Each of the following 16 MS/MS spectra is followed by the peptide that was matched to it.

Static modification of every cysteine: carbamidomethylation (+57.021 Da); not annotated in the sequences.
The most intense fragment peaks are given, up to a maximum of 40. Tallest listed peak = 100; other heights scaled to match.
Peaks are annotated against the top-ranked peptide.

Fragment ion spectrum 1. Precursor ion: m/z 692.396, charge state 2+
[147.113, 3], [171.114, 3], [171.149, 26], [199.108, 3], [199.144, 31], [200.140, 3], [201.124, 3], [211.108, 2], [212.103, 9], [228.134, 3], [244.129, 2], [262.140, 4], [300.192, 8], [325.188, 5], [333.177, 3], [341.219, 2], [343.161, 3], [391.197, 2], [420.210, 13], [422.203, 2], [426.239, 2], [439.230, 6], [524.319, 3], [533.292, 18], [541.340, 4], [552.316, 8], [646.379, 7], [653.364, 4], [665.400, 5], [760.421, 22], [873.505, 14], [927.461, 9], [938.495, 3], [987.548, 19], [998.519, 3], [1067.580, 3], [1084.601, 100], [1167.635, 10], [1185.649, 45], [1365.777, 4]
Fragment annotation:
mz,ion
147.11,y1
171.11,internal-TP-28
171.15,a2
199.11,internal-TP
199.14,b2
200.14,internal-NI-28
201.12,internal-VT
212.10,internal-PN
228.13,internal-NI
244.13,y2-18
262.14,y2
300.19,b3
325.19,internal-PNI
333.18,y3
341.22,internal-INI
420.21,y4
426.24,internal-TPNI
439.23,internal-PNIN
533.29,y5
552.32,internal-PNINI
646.38,y6
665.40,internal-PNINII
760.42,y7
873.51,y8
987.55,y9
1067.58,y10-17
1084.60,y10
1167.64,y11-18
1185.65,y11
Possible identities: {"VVTPNINIISADK": "99%"}
Calculated monoisotopic mass: 1382.7769 Da
Bonds covered: 11 of 12

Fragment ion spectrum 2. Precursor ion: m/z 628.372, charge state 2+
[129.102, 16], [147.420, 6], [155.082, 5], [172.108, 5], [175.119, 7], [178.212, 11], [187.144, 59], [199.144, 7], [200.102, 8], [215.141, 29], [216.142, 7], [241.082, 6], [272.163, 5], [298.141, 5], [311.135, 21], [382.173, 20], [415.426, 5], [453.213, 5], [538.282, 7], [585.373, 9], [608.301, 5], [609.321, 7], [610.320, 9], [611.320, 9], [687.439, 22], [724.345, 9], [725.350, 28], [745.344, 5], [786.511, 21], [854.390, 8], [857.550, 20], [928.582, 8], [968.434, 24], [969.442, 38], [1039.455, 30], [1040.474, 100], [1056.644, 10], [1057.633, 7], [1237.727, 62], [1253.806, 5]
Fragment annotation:
mz,ion
129.10,y1-18
172.11,a2
200.10,b2
311.14,b3-17
382.17,b4-17
453.21,b5-17
687.44,y6
786.51,y7
857.55,y8
928.58,y9
1056.64,y10
Possible identities: {"QAQAAVLEGIKK": "90%"}
Calculated monoisotopic mass: 1254.7296 Da
Bonds covered: 5 of 11
Protein's organism: Trichoplusia ni

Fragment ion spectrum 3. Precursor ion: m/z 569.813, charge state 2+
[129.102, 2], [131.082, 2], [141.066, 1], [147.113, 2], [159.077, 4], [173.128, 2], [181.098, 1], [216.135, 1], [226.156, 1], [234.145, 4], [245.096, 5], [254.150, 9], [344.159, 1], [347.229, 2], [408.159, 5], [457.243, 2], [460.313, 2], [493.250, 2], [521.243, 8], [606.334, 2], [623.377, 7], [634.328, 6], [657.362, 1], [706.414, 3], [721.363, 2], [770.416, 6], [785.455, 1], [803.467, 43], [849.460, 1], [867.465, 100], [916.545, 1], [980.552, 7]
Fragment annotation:
mz,ion
129.10,y1-18
131.08,a2
141.07,b2-18
147.11,y1
159.08,b2
216.14,y2-18
234.15,y2
245.10,internal-PM(ox)
254.15,b3-18
347.23,y3
408.16,internal-PM(ox)Y
460.31,y4
521.24,internal-LPM(ox)Y
623.38,y5
634.33,internal-PM(ox)YLL
706.41,y6-64
721.36,internal-PM(ox)YLLS
770.42,y6
803.47,y7-64
849.46,y7-18
867.47,y7
916.55,y8-64
980.55,y8
Possible identities: {"ASLPM(ox)YLLSK": "99%"}
Calculated monoisotopic mass: 1137.6104 Da
Bonds covered: 8 of 9

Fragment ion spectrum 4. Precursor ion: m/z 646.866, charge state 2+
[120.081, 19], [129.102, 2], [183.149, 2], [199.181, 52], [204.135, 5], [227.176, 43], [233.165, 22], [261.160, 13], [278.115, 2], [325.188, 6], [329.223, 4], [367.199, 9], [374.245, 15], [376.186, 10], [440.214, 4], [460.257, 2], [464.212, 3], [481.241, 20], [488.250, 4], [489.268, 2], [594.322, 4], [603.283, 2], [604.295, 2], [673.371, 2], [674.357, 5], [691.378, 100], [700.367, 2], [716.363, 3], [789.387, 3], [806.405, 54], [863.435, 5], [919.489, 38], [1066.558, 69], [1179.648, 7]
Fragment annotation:
mz,ion
120.08,immonium F
129.10,y1-18
199.18,a2
204.14,y2
227.18,b2
233.17,internal-LF-28
261.16,internal-LF
278.12,internal-NY
325.19,internal-PIN
367.20,y3
374.25,b3
376.19,internal-FLD
440.21,internal-DPIN
464.21,y4-17
481.24,y4
488.25,internal-PINY
489.27,internal-LFLD
594.32,y5
674.36,y6-17
691.38,y6
806.41,y7
919.49,y8
1066.56,y9
1179.65,y10
Possible identities: {"LLFLDPINYGK": "99%"}
Calculated monoisotopic mass: 1291.7176 Da
Bonds covered: 9 of 10

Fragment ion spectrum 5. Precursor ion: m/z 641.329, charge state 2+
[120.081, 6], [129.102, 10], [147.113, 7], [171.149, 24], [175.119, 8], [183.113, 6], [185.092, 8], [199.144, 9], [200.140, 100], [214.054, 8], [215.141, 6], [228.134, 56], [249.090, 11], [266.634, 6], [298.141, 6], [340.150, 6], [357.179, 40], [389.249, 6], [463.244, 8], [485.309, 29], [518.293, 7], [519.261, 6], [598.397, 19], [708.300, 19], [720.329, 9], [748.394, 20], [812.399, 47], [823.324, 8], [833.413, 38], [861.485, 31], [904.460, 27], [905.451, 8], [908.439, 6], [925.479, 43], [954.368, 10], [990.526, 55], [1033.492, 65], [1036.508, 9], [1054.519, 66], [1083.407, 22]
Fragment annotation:
mz,ion
120.08,immonium F
129.10,y1-18
147.11,y1
200.14,a2
228.13,b2
340.15,b3-17
357.18,b3
389.25,y3
463.24,y7(2+)
518.29,y4
519.26,y8-17(2+)
748.39,y6-64
812.40,y6
861.49,y7-64
925.48,y7
990.53,y8-64
1036.51,y8-18
1054.52,y8
Possible identities: {"NLELFM(ox)ENKK": "99%"}
Calculated monoisotopic mass: 1280.6435 Da
Bonds covered: 6 of 9

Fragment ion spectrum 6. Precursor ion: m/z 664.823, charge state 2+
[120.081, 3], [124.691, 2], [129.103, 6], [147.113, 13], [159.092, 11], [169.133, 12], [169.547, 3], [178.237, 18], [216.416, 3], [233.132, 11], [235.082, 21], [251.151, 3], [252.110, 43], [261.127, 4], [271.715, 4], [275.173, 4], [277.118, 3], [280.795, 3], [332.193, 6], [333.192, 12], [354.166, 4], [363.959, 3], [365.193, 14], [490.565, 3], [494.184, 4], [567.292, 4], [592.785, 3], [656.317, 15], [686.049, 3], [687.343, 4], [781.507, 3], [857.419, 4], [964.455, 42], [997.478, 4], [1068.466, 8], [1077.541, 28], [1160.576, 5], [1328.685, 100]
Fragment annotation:
mz,ion
120.08,immonium F
129.10,y1-18
147.11,y1
159.09,immonium W
235.08,b2-17
251.15,internal-HL
252.11,b2
333.19,y2
365.19,b3
567.29,y4
964.46,y8
1077.54,y9
Possible identities: {"NHLGPNESFWK": "99%"}
Calculated monoisotopic mass: 1327.6309 Da
Bonds covered: 5 of 10
Protein's organism: Trichoplusia ni

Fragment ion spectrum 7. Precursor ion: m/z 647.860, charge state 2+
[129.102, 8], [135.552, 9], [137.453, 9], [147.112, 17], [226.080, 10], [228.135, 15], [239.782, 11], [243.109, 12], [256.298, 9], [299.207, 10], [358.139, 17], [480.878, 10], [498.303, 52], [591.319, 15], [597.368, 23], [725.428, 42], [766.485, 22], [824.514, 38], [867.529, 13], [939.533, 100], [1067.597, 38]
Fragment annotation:
mz,ion
129.10,y1-18
147.11,y1
228.14,b2
243.11,internal-NQ
358.14,internal-NQD
498.30,y4
591.32,y10(2+)
597.37,y5
725.43,y6
824.51,y7
939.53,y8
1067.60,y9
Possible identities: {"INQDVQVTHLK": "99%"}
Calculated monoisotopic mass: 1293.7041 Da
Bonds covered: 8 of 10
Protein's organism: Trichoplusia ni

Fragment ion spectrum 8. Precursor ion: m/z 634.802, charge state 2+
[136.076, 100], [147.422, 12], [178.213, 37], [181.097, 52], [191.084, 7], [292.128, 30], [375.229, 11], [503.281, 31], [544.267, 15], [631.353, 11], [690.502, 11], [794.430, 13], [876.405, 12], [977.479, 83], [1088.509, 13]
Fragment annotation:
mz,ion
136.08,immonium Y
292.13,b2
375.23,y3
503.28,y4
544.27,y9-18(2+)
631.35,y5
977.48,y8
1088.51,y9-17
Possible identities: {"YQTNMQQLDK": "90%"}
Calculated monoisotopic mass: 1267.5867 Da
Bonds covered: 4 of 9
Protein's organism: Trichoplusia ni

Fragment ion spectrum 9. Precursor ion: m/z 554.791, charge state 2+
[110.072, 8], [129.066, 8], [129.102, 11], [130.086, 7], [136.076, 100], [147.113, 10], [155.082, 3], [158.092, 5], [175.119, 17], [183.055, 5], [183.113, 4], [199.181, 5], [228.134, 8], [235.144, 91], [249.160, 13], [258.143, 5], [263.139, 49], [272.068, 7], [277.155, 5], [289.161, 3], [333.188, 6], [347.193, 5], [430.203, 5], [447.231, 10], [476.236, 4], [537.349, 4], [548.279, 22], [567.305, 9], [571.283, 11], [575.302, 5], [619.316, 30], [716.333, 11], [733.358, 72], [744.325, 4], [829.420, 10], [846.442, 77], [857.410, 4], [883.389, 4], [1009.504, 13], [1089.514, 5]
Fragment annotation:
mz,ion
136.08,immonium Y
158.09,y1-17
175.12,y1
228.13,internal-LN
235.14,a2
249.16,internal-YL-28
263.14,b2
277.16,internal-YL
333.19,y3
430.20,y4-17
447.23,y4
548.28,y5
619.32,y6
716.33,y7-17
733.36,y7
829.42,y8-17
846.44,y8
1009.50,y9
Possible identities: {"VYLNATNGTR": "99%"}
Calculated monoisotopic mass: 1107.5673 Da
Bonds covered: 8 of 9
Protein's organism: Spodoptera frugiperda

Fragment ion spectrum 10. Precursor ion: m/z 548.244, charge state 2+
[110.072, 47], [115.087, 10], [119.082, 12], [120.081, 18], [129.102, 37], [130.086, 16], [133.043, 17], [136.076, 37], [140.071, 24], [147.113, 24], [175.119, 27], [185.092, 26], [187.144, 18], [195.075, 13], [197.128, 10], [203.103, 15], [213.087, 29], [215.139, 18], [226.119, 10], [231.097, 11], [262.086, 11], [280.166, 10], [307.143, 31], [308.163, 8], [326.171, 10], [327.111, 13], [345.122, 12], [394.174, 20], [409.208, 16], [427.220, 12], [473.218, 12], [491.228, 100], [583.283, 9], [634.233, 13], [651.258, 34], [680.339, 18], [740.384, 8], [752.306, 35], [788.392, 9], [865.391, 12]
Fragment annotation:
mz,ion
129.10,y1-18
130.09,y1-17
133.04,immonium C(cam)
147.11,y1
185.09,internal-PS
187.14,internal-TL-28
197.13,internal-TL-18
203.10,a2
213.09,b2-18
215.14,internal-TL
231.10,b2
262.09,internal-TC
307.14,y2
326.17,b3-18
327.11,internal-CPS-18
345.12,internal-CPS
394.17,y3
427.22,b4-18
473.22,y4-18
491.23,y4
634.23,y5-17
651.26,y5
752.31,y6
865.39,y7
Possible identities: {"ETLTCPSCK": "99%"}
Calculated monoisotopic mass: 1094.4736 Da
Bonds covered: 7 of 8

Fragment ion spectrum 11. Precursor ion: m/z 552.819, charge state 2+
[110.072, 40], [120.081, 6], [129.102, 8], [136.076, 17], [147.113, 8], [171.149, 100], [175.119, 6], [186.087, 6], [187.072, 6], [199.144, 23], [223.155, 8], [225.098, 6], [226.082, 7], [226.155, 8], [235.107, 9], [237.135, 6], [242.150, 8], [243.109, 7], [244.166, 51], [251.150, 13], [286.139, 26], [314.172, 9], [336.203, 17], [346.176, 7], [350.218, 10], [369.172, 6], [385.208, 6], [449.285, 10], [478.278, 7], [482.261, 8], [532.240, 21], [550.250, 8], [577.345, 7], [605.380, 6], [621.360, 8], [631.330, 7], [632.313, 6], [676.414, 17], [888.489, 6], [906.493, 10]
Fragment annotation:
mz,ion
129.10,y1-18
136.08,immonium Y
147.11,y1
171.15,a2
187.07,internal-DA
199.14,b2
226.16,y2-18
244.17,y2
286.14,internal-VDA
314.17,b3
385.21,b4
621.36,y5
888.49,y8-18
906.49,y8
Possible identities: {"VVDAVYTIPK": "99%"}
Calculated monoisotopic mass: 1103.6227 Da
Bonds covered: 6 of 9

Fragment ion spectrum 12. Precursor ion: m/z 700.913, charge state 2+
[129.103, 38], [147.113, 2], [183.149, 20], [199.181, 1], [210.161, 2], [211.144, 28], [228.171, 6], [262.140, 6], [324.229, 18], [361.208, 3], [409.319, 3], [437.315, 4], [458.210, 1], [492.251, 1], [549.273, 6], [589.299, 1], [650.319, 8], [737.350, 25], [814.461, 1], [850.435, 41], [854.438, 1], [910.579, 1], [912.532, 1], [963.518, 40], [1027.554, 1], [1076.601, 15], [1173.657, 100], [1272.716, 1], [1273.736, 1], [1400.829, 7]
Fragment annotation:
mz,ion
129.10,y1-18
147.11,y1
210.16,b2-18
211.14,b2-17
228.17,b2
262.14,y2
324.23,b6-17(2+)
361.21,y3
437.32,internal-PLII
492.25,y4
549.27,y5
650.32,y6
737.35,y7
850.44,y8
963.52,y9
1076.60,y10
1173.66,y11
1272.72,y12
1400.83,parent
Possible identities: {"KVPLIISTGMVDK": "99%"}
Calculated monoisotopic mass: 1399.8109 Da
Bonds covered: 12 of 12

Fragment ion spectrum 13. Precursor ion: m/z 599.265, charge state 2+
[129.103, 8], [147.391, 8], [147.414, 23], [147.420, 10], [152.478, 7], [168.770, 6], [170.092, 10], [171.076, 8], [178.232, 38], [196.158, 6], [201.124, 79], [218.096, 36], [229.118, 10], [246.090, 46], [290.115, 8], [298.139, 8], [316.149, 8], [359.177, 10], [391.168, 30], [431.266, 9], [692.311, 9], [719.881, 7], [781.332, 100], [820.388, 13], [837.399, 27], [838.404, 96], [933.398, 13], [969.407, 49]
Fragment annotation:
mz,ion
201.12,a2
229.12,b2
298.14,b3-18
316.15,b3
391.17,y6(2+)
781.33,y6
969.41,y8
Possible identities: {"DISTPYDCAR": "90%"}
Calculated monoisotopic mass: 1196.5132 Da
Bonds covered: 3 of 9
Protein's organism: Trichoplusia ni

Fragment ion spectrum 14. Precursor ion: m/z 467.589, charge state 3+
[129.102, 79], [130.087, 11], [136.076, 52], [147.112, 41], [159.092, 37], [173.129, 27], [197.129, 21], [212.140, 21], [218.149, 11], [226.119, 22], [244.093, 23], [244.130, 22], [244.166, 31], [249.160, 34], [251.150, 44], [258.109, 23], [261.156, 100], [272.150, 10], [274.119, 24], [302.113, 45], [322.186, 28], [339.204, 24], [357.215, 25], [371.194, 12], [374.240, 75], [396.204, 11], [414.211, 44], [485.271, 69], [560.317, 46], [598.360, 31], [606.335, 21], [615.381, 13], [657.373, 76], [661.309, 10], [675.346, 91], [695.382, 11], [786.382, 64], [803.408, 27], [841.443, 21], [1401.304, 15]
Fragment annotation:
mz,ion
129.10,y1-18
130.09,y1-17
147.11,y1
159.09,immonium W
244.09,internal-QD
244.13,y2-17
258.11,internal-EQ
261.16,y2
272.15,y4-17(2+)
274.12,internal-DW-28
302.11,internal-DW
339.20,b3-18
357.22,b3
371.19,internal-EQL
374.24,y3
414.21,internal-WIN
485.27,b4
560.32,y4
598.36,b5
675.35,y5
786.38,y6-17
803.41,y6
841.44,b7
Possible identities: {"KVEQLQDWINK": "99%"}
Calculated monoisotopic mass: 1399.7460 Da
Bonds covered: 8 of 10
Protein's organism: Trichoplusia ni

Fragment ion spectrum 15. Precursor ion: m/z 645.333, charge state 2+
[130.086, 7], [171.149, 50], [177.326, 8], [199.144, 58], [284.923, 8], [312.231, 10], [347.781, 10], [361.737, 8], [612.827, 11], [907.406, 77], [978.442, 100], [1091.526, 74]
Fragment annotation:
mz,ion
130.09,y1-17
171.15,a2
199.14,b2
312.23,b3
907.41,y9
978.44,y10
1091.53,y11
Possible identities: {"VVIAGDDSEASVK": "90%"}
Calculated monoisotopic mass: 1288.6511 Da
Bonds covered: 3 of 12
Protein's organism: Trichoplusia ni

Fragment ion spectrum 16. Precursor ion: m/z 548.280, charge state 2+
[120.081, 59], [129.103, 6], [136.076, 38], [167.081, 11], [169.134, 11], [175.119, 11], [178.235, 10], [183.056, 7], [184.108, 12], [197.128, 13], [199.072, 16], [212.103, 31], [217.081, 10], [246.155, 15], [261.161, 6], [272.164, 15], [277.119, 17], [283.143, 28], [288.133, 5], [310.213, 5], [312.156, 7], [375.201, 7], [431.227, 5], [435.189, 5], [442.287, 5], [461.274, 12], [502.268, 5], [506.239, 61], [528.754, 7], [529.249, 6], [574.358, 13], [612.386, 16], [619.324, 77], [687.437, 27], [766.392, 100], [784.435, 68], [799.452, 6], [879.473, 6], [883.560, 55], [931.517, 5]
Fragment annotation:
mz,ion
120.08,immonium F
175.12,y1
199.07,b2-18
217.08,b2
246.16,y2
261.16,internal-IF
312.16,b3-18
375.20,y3
461.27,internal-SIFL
506.24,y4
619.32,y5
766.39,y6
879.47,y7
Possible identities: {"ESIFLMEAR": "99%"}
Calculated monoisotopic mass: 1094.5430 Da
Bonds covered: 7 of 8

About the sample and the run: The study's record names Spodoptera frugiperda and Trichoplusia ni. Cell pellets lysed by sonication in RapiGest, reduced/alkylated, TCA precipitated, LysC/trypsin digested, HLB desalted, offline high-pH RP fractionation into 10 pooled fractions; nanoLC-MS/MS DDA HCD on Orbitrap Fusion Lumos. The proteins were cleaved with trypsin. Fragment peaks have been charge-reduced to 1+ wherever their charge could be determined.